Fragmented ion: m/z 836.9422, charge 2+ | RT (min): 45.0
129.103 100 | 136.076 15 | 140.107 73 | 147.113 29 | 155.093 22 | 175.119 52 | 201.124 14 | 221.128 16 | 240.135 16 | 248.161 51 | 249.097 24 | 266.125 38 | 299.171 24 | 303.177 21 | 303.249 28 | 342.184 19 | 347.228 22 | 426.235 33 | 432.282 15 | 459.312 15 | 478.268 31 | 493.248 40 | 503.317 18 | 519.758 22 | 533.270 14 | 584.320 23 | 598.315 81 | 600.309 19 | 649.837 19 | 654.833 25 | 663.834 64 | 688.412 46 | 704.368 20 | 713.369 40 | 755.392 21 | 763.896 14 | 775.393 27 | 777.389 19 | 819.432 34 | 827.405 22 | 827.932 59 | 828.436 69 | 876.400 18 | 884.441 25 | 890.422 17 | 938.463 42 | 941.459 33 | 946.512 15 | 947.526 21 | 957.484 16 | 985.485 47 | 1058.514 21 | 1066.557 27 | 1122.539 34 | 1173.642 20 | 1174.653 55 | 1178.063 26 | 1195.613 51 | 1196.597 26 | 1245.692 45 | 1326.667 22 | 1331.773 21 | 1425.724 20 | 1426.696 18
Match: ITGGRDFHTPIMVTK
Probability: 99%
Other contenders: none close
Monoisotopic mass: 1671.8767 Da
Precursor mass error: -4.1 ppm
Explained intensity: 48%
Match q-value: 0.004
Organism: Homo sapiens
Precursor neutral mass: 1671.870 Da
Residues whose order the peaks leave open: I1-D6, F7-H8, P10-I11
Fragment annotation: 129.103 [y1-H2O+], 598.315 [b11++], 828.436 [parent-NH3++], 663.834 [b12++], 827.932 [parent-H2O++], 1195.613 [b11+], 248.161 [y2+], 985.485 [b9+], 688.412 [y6+], 713.369 [b13++], 493.248 [b9++], 478.268 [y4+], 147.113 [y1+], 654.833 [b12-H2O++], 884.441 [b8+], 347.228 [y3+], 1326.667 [b12+], 755.392 [b14-NH3++], 704.368 [b13-H2O++], 1425.724 [b13+], 600.309 [b6+], 342.184 [int(PIM)], 763.896 [b14++], 201.124 [int(VT)], 533.270 [b10-NH3++]

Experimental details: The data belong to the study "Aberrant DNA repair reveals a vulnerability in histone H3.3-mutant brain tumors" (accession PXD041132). Organism of origin: Homo sapiens. Recorded for this sample: strain: U2OS; material: cells (histone gel bands from total extract). The proteins were cleaved with trypsin. Data were collected with HCD fragmentation on Q Exactive HF.